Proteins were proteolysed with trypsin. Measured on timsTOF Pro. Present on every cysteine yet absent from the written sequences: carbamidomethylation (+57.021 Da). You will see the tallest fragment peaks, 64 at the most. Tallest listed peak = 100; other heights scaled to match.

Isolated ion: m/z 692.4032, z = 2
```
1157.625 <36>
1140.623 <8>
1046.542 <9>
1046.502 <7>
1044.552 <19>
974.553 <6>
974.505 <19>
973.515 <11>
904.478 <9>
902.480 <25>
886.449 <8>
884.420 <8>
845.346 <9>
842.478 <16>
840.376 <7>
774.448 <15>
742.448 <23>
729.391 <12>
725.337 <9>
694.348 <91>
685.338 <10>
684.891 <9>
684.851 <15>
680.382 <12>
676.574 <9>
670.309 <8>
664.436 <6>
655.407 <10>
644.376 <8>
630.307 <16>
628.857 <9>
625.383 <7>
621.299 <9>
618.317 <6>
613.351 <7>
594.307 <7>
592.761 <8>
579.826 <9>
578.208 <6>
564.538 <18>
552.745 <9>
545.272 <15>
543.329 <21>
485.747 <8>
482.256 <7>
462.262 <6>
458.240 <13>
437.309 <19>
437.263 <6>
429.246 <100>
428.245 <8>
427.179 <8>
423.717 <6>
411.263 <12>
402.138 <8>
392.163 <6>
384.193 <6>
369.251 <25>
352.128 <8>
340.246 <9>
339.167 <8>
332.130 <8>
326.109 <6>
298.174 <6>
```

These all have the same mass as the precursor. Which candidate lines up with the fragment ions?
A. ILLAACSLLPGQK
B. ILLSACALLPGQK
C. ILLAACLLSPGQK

Candidate A. Compare the matched b and y ions: 9 for A, 6 for B and 6 for C.

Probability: 99%
What each peak is:
369.25	internal-LLAA
411.26	internal-SLLP
429.25	y4
655.41	y6
729.39	b7
742.45	y7
842.48	b8
902.48	y8
973.52	y9
1044.55	y10
1140.62	y11-NH3
1157.63	y11